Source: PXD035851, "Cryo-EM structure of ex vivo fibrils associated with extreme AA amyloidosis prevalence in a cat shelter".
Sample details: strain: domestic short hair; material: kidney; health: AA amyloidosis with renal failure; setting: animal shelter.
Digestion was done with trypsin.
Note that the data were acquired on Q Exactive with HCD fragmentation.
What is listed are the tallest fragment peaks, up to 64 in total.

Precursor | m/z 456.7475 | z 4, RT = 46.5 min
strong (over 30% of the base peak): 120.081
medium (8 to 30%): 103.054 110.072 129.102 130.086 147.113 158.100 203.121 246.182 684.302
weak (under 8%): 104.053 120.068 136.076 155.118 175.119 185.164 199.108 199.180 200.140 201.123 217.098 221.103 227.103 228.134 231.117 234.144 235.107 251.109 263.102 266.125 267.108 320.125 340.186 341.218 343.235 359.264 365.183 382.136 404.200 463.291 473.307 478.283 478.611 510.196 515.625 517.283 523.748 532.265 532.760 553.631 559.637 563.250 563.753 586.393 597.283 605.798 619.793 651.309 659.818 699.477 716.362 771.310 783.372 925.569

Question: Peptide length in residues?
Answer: Its length is 15 residues.

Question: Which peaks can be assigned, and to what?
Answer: y1 +K = 147.113 | y2 +V = 246.182 | y3 +L = 359.264 | y4 +N = 473.307 | y5 +L = 586.393 | y6 +I = 699.477 | y8 +PE = 925.569 | y8++ = 463.291 | y12+++ = 478.283 | y14+++ +DE = 559.637 | b2 +FD = 263.102 | b6 = 771.310 | b9++ +KPE = 563.250 | b10++ +I = 619.793 | y1-H2O = 129.102 | y1-NH3 = 130.086 | b5-H2O++ = 320.125 | a2 = 235.107 | int. PE-CO = 199.108 | int. LN-CO = 200.140 | int. PE = 227.103 | int. LN = 228.134 | int. HQ = 266.125 | int. EH = 267.108 | int. PEI = 340.186 | int. ILN = 341.218 | int. DEH = 382.136 | int. DEHQ = 510.196 | imm H = 110.072 | imm F = 120.081

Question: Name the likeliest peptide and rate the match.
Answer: {"FDEHQNKPEILNLVK": "confident"}

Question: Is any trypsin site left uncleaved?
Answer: Missed sites: 0.

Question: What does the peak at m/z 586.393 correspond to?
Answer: m/z: 586.393 | Ion: y5 | Description: the last 5 residues (LNLVK), charge 1+

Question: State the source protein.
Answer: Collagen type VI alpha 3 chain (COL6A3, A0ABI7X184), residues 684 to 698.

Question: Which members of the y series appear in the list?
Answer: y1, y2, y3, y4, y5, y6, y8, y12 and y14.